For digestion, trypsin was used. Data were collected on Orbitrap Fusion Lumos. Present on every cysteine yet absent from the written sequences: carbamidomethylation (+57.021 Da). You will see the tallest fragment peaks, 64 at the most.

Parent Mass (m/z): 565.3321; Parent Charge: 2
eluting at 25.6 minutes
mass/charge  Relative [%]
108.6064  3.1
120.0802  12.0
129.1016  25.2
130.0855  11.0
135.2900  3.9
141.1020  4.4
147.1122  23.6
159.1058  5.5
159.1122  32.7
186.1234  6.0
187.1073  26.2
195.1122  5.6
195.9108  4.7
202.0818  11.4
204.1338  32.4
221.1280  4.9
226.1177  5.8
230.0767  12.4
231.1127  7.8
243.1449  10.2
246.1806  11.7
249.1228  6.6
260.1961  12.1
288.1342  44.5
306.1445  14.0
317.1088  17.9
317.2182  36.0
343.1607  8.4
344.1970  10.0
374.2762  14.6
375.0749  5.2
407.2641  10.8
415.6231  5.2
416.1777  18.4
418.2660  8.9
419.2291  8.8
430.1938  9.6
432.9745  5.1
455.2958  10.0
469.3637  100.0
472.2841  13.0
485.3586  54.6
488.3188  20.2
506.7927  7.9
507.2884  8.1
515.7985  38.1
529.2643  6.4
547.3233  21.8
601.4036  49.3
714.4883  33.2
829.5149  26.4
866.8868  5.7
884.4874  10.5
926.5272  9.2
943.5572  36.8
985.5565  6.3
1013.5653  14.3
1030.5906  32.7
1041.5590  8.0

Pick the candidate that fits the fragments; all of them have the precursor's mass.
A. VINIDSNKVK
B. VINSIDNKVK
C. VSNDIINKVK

The answer is C, VSNDIINKVK.

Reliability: 0.99
Fragment annotation:
| m/z | ion |
|---|---|
| 147.11 | y1 +K |
| 246.18 | y2 +V |
| 374.28 | y3 +K |
| 488.32 | y4 +N |
| 601.40 | y5 +I |
| 714.49 | y6 +I |
| 829.51 | y7 +D |
| 943.56 | y8 +N |
| 472.28 | y8^2 |
| 1030.59 | y9 +S |
| 515.80 | y9^2 |
| 187.11 | b2 +VS |
| 416.18 | b4 +ND |
| 529.26 | b5 +I |
| 884.49 | b8 +INK |
| 129.10 | y1-H2O |
| 130.09 | y1-NH3 |
| 926.53 | y8-NH3 |
| 1013.57 | y9-NH3 |
| 506.79 | y9-H2O^2 |
| 507.29 | y9-NH3^2 |
| 159.11 | a2 |
| 202.08 | SN internal |
| 230.08 | ND internal |
| 243.14 | NK internal |
| 317.11 | SND internal |
| 343.16 | NDI internal |
| 430.19 | SNDI internal |
| 455.30 | INKV internal |